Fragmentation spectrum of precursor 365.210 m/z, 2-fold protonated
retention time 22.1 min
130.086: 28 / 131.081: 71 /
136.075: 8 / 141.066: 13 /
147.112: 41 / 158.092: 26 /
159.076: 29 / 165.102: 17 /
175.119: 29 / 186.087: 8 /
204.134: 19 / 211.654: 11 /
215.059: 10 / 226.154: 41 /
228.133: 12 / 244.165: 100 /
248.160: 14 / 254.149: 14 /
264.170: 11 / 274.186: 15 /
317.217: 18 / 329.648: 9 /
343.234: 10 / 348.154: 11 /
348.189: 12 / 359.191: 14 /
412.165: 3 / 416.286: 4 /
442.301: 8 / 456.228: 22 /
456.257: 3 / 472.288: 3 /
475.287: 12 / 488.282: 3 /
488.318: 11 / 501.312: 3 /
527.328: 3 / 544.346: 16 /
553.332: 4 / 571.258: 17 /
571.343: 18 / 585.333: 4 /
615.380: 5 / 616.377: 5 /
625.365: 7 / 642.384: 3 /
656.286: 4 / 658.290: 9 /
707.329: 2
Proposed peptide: SAEVVPK
Reliability: 0.99
Runners-up: n/a
Elemental formula: C32H56N8O11
Explained intensity: 48%
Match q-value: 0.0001
Source protein: Histone-lysine N-methyltransferase NSD3 (Nsd3, Q6P2L6)
Taxon: Mus musculus
Observed mass: 728.405 Da
Annotation:
mz,ion
130.086,y1-NH3
131.081,a2
141.066,b2-H2O
147.112,y1
159.076,b2
226.154,y2-H2O
244.165,y2
343.234,y3
442.301,y4
553.332,y5-H2O
571.343,y5
642.384,y6

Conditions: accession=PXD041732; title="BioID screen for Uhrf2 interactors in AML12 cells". Sample from Mus musculus. The study asks which proteins interact with the ubiquitin ligase Uhrf2 in hepatocytes, since Uhrf2 regulates liver regeneration. AML12 cells with doxycycline-inducible Uhrf2-BioID were biotin-labelled, some also treated with the proteasome inhibitor MG-132, and biotinylated proteins were pulled down with streptavidin for mass spectrometry. Recorded for this sample: strain: AML12; material: hepatocyte cell line cells; genotype: doxycycline-inducible Uhrf2-BioID; treatment: doxycycline + MG-132; dose: doxycycline 10 ug/ml, MG-132 5 uM; medium: DMEM, 10% FBS, 1% penicillin/streptomycin, 50 uM biotin; extract: streptavidin pull-down of biotinylated proteins. The peptides result from digestion with trypsin. The measurements were made on Q Exactive HF.